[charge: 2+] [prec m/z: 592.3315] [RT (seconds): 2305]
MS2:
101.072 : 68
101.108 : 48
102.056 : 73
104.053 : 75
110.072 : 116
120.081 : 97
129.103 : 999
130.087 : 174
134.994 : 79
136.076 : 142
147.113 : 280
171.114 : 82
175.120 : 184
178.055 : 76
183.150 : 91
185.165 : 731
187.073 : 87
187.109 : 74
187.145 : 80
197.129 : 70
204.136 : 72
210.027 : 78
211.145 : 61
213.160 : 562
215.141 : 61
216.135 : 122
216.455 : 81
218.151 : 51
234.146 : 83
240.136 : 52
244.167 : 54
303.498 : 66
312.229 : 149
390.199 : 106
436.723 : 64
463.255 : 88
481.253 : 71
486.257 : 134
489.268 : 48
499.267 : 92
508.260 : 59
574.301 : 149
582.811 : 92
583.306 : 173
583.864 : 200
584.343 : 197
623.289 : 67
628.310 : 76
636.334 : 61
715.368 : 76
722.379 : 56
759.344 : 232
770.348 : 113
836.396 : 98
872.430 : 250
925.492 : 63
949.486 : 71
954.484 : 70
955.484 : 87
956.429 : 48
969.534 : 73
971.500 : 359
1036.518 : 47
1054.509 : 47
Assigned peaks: y1-H2O 129.103 | a2 185.165 | b2 213.160 | y8 971.500 | y1 147.113 | y7 872.430 | y6 759.344 | y1-NH3 130.087 | b3 312.229 | y8²⁺ 486.257 | immonium H 110.072 | immonium M 104.053 | y7²⁺ 436.723 | immonium K 101.108
Best match: IVVIM[+15.9949]DHVNK
Certainty: 90%
Calculated mass: 1182.6431 Da; Precursor error: +4.5 ppm; Explained intensity: 49%; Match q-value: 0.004; Observed mass: 1182.648 Da; Residues whose order the peaks leave open: I1-V2, M5-N9

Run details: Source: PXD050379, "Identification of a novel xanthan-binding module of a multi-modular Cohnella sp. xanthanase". Derived from Cohnella sp. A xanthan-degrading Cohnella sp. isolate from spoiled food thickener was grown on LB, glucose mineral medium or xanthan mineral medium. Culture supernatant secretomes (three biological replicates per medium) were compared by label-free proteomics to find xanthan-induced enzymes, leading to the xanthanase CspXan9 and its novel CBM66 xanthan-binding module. Sample conditions: strain: 56 VKM B-36720; genome: JAZDQE000000000; material: culture supernatant (secretome); extract: in-gel tryptic digest. The enzyme used for digestion was trypsin. Precursors were fragmented using HCD; instrument: Q Exactive HF.